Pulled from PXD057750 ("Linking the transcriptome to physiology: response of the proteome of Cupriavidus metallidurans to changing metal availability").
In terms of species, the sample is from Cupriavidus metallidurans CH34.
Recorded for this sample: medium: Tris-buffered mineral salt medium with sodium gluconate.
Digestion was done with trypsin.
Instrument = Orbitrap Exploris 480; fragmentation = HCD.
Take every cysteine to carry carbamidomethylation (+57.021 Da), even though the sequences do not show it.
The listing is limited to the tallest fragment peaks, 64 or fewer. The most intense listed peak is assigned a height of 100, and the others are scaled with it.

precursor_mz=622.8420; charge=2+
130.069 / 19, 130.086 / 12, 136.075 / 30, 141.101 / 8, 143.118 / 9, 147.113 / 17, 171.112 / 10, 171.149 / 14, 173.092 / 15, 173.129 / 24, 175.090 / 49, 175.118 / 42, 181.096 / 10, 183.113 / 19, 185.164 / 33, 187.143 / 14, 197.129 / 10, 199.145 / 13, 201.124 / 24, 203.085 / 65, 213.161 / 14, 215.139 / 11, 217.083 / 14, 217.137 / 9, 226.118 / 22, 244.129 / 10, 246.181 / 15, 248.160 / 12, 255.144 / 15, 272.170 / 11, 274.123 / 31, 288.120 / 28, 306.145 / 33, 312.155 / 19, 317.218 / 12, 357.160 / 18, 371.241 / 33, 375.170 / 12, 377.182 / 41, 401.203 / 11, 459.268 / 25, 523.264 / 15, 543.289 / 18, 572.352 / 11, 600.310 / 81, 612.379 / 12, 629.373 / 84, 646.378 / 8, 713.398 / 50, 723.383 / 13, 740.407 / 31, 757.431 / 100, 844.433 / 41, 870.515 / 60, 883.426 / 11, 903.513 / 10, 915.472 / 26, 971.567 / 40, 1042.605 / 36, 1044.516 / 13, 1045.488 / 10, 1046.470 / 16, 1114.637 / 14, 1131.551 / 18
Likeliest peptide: MAATLQGLGVQR
P(correct): 0.99
Chemical formula: C52H93N17O16S
Precursor mass error: -1.0 ppm
Explained intensity: 41%
Bond coverage: 8 of 11
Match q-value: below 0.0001
Protein: Propionate--CoA ligase (prpE, Q1LL94)
Location: 97-108
Species: Cupriavidus metallidurans
Fragment annotation:
757.431 → y7
629.373 → y6
203.085 → b2
870.515 → y8
175.090 → a2
175.118 → y1
971.567 → y9
1042.605 → y10
274.123 → b3
740.407 → y7-NH3
459.268 → y4
226.118 → internal AAT-H2O
357.160 → b4-H2O
375.170 → b4
572.352 → y5
244.129 → internal AAT
Probable second peptide in the scan: LSEAMLGGDVPR (2+), giving b2 201.124, y2 272.170, y3 371.241, b4 401.203, y5 543.289, y6 600.310, y7 713.398, y8 844.433, y9 915.472, y10 1044.516, y11 1131.551